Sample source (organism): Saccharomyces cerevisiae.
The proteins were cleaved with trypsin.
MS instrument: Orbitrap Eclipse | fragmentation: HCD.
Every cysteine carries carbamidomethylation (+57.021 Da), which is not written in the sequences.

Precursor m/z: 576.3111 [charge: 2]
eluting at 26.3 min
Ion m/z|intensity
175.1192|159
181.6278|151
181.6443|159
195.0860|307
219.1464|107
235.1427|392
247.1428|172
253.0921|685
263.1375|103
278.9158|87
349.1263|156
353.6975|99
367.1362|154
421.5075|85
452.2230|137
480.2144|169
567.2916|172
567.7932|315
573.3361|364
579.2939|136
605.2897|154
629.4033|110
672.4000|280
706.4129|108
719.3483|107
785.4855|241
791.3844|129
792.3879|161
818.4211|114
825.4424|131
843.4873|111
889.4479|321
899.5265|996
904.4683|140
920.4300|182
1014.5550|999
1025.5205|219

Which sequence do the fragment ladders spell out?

The precursor sits at m/z 576.3111 with charge 2+, so the neutral mass is 1150.608 Da.

We read the y series from the C-terminus, starting from water plus a proton (19.018):
y1 175.1192: +156.1014 = R
y(n) 573.3361: +398.2169 = an unread stretch
y(n) 672.4000: +99.0639 = V
y(n) 785.4855: +113.0855 = L/I
y(n) 899.5265: +114.0410 = N
y(n) 1014.5550: +115.0285 = D
From: last y ion; to: whole peptide (MH+); difference: 137.06 = H

For the b series, read from the N-terminus and start from a proton (1.007):
b2 253.0921: +252.0848 = maybe D + H; order not shown
b3 367.1362: +114.0441 = N
b4 480.2144: +113.0782 = L/I
b5 579.2939: +99.0795 = V

Result: HDNLV<398.2169>R, incomplete where a mass is shown. Leu and Ile weigh the same, so both are written L.

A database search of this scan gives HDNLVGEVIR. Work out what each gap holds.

398.2169 Da is GEVI, whose residues add up to 398.217.
Peptide mass: 1150.609 Da (calculated).

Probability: 99%
Annotation: 175.1192 (y1 +R); 573.3361 (y5); 672.4000 (y6 +V); 785.4855 (y7 +L); 899.5265 (y8 +N); 1014.5550 (y9 +D); 253.0921 (b2 +HD); 367.1362 (b3 +N); 480.2144 (b4 +L); 579.2939 (b5 +V); 349.1263 (b3-H2O); 452.2230 (a4); 567.7932 (precursor-NH3^2+)